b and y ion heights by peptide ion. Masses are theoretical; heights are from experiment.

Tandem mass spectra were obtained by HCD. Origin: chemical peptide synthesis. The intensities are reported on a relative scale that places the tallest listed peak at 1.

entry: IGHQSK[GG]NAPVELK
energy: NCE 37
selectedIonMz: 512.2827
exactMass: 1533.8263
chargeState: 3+
data:
  - [950.480, 0.06, "b(8)"]
  - [770.441, 0.21, "y(7)"]
  - [765.400, 0.10, "b(6)"]
  - [711.378, 0.07, "y(12)^2"]
  - [682.868, 0.04, "y(11)^2"]
  - [656.398, 0.23, "y(6)"]
  - [585.361, 1.00, "y(5)"]
  - [524.270, 0.05, "b(9)^2"]
  - [523.262, 0.14, "b(5)"]
  - [488.308, 0.15, "y(4)"]
  - [440.225, 0.11, "b(7)^2"]
  - [436.230, 0.22, "b(4)"]
  - [389.239, 0.28, "y(3)"]
  - [383.204, 0.11, "b(6)^2"]
  - [308.172, 0.27, "b(3)"]
  - [293.184, 0.20, "y(5)^2"]
  - [260.197, 0.39, "y(2)"]
  - [171.113, 0.07, "b(2)"]
  - [147.113, 0.45, "y(1)"]

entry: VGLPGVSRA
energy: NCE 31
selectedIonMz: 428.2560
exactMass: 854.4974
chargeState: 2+
data:
  - [756.436, 0.12, "y(8)"]
  - [699.415, 0.02, "y(7)"]
  - [586.331, 1.00, "y(6)"]
  - [489.278, 0.45, "y(5)"]
  - [432.257, 0.08, "y(4)"]
  - [333.188, 0.05, "y(3)"]
  - [293.669, 0.69, "y(6)^2"]
  - [270.181, 0.03, "b(3)"]
  - [157.097, 0.08, "b(2)"]

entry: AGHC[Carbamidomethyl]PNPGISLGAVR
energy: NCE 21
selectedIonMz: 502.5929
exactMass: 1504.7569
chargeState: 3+
data:
  - [991.441, 0.03, "b(10)"]
  - [904.409, 0.10, "b(9)"]
  - [869.520, 0.05, "y(9)"]
  - [791.325, 0.21, "b(8)"]
  - [772.468, 0.07, "y(8)"]
  - [715.446, 0.18, "y(7)"]
  - [637.251, 0.25, "b(6)"]
  - [602.362, 1.00, "y(6)"]
  - [581.277, 0.03, "b(12)^2"]
  - [552.766, 0.07, "b(11)^2"]
  - [515.330, 0.28, "y(5)"]
  - [496.224, 0.31, "b(10)^2"]
  - [452.708, 0.53, "b(9)^2"]
  - [435.264, 0.39, "y(9)^2"]
  - [426.155, 0.05, "b(4)"]
  - [402.246, 0.85, "y(4)"]
  - [396.166, 0.63, "b(8)^2"]
  - [367.656, 0.05, "b(7)^2"]
  - [358.227, 0.03, "y(7)^2"]
  - [345.224, 0.05, "y(3)"]
  - [319.129, 0.05, "b(6)^2"]
  - [301.685, 0.09, "y(6)^2"]
  - [274.187, 0.02, "y(2)"]
  - [258.169, 0.03, "y(5)^2"]
  - [175.119, 0.02, "y(1)"]

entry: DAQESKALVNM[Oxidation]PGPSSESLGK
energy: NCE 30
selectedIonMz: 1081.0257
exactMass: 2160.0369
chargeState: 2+
data:
  - [1502.752, 0.05, "y(15)"]
  - [1431.715, 0.06, "y(14)"]
  - [1357.642, 0.01, "b(13)"]
  - [1318.631, 0.12, "y(13)"]
  - [1219.562, 0.23, "y(12)"]
  - [1203.567, 0.13, "b(11)"]
  - [1105.519, 0.13, "y(11)"]
  - [1056.532, 0.09, "b(10)"]
  - [1023.512, 0.16, "y(20)^2"]
  - [987.994, 0.04, "y(19)^2"]
  - [958.484, 1.00, "y(10)"]
  - [942.489, 0.29, "b(9)"]
  - [923.964, 0.06, "y(18)^2"]
  - [861.431, 0.09, "y(9)"]
  - [859.443, 0.16, "y(17)^2"]
  - [843.421, 0.31, "b(8)"]
  - [815.927, 0.08, "y(16)^2"]
  - [804.410, 0.19, "y(8)"]
  - [730.337, 0.35, "b(7)"]
  - [707.357, 0.03, "y(7)"]
  - [659.299, 0.08, "b(6)"]
  - [620.325, 0.10, "y(6)"]
  - [533.293, 0.06, "y(5)"]
  - [531.205, 0.14, "b(5)"]
  - [444.173, 0.23, "b(4)"]
  - [404.250, 0.22, "y(4)"]
  - [317.218, 0.10, "y(3)"]
  - [315.130, 0.14, "b(3)"]
  - [204.134, 0.22, "y(2)"]
  - [187.071, 0.05, "b(2)"]
  - [147.113, 0.04, "y(1)"]

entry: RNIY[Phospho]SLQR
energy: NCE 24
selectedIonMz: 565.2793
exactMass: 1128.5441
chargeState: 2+
data:
  - [973.450, 0.39, "y(7)"]
  - [955.440, 0.94, "b(7)"]
  - [859.407, 0.35, "y(6)"]
  - [827.381, 0.54, "b(6)"]
  - [746.323, 0.14, "y(5)"]
  - [714.297, 0.23, "b(5)"]
  - [627.265, 0.14, "b(4)"]
  - [503.294, 0.08, "y(4)"]
  - [478.223, 0.04, "b(7)^2"]
  - [416.262, 0.05, "y(3)"]
  - [384.235, 0.16, "b(3)"]
  - [303.178, 0.26, "y(2)"]
  - [271.151, 0.43, "b(2)"]
  - [175.119, 1.00, "y(1)"]

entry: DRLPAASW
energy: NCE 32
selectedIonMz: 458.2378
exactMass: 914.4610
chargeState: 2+
data:
  - [711.378, 0.68, "b(7)"]
  - [624.346, 0.91, "b(6)"]
  - [553.309, 0.49, "b(5)"]
  - [531.256, 0.01, "y(5)"]
  - [482.272, 0.02, "b(4)"]
  - [385.219, 0.22, "b(3)"]
  - [363.166, 0.02, "y(3)"]
  - [356.193, 0.03, "b(7)^2"]
  - [312.677, 0.02, "b(6)^2"]
  - [292.129, 0.58, "y(2)"]
  - [272.135, 0.18, "b(2)"]
  - [205.097, 1.00, "y(1)"]

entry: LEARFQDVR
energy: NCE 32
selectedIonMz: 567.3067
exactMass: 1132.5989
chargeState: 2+
data:
  - [959.495, 0.02, "b(8)"]
  - [860.426, 0.69, "b(7)"]
  - [664.341, 0.03, "y(5)"]
  - [470.272, 0.02, "b(4)"]
  - [446.243, 0.16, "y(7)^2"]
  - [274.187, 1.00, "y(2)"]
  - [243.134, 0.03, "b(2)"]
  - [175.119, 0.07, "y(1)"]

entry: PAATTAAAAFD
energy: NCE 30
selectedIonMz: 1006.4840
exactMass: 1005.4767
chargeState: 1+
data:
  - [726.378, 0.32, "b(9)"]
  - [655.341, 0.93, "b(8)"]
  - [584.304, 0.98, "b(7)"]
  - [513.267, 0.88, "b(6)"]
  - [442.230, 0.52, "b(5)"]
  - [341.182, 0.99, "b(4)"]
  - [240.134, 1.00, "b(3)"]
  - [169.097, 0.39, "b(2)"]

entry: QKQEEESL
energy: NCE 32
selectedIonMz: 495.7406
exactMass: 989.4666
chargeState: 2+
data:
  - [862.415, 0.06, "y(7)"]
  - [859.379, 0.08, "b(7)"]
  - [772.347, 0.08, "b(6)"]
  - [643.305, 0.04, "b(5)"]
  - [514.262, 0.03, "b(4)"]
  - [385.219, 0.10, "b(3)"]
  - [348.177, 0.02, "y(3)"]
  - [257.161, 0.05, "b(2)"]
  - [219.134, 1.00, "y(2)"]
  - [132.102, 0.92, "y(1)"]